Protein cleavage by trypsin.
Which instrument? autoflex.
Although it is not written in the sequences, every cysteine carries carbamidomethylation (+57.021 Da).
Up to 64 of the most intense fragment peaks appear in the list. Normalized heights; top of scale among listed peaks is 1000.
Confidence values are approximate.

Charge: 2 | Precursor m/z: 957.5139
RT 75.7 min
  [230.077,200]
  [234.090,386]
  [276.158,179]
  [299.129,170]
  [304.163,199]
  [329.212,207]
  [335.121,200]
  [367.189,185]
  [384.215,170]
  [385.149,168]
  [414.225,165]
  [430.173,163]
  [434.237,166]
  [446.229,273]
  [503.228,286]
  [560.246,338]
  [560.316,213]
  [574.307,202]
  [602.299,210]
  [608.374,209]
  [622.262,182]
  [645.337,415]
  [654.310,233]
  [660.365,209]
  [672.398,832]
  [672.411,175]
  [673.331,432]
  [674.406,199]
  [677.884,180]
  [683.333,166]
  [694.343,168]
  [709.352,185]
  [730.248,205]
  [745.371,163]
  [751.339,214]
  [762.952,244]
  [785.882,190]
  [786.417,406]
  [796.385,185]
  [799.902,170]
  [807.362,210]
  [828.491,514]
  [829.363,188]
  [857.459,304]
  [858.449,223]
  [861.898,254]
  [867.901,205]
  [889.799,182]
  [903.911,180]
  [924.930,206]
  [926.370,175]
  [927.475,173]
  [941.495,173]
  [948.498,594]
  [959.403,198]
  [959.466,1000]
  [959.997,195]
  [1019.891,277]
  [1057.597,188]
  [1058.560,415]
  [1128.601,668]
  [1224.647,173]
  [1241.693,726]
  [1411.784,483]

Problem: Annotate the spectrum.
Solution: [(672.40, "y6"), (1241.69, "y12"), (1128.60, "y11"), (948.50, "prec-H2O²⁺"), (828.49, "y8"), (1411.78, "y14"), (673.33, "b7"), (645.34, "a7"), (786.42, "b8"), (560.25, "b6"), (857.46, "b9"), (503.23, "b5"), (446.23, "y4"), (762.95, "y15²⁺"), (304.16, "y2"), (677.88, "y13²⁺"), (1224.65, "y12-NH3")]

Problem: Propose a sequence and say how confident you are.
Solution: AGTCLGILANDGVLLAAER (confidence 99%)

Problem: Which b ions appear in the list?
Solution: b5, b6, b7, b8 and b9.

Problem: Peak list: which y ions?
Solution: y2, y4, y6, y8, y11, y12, y13, y14 and y15.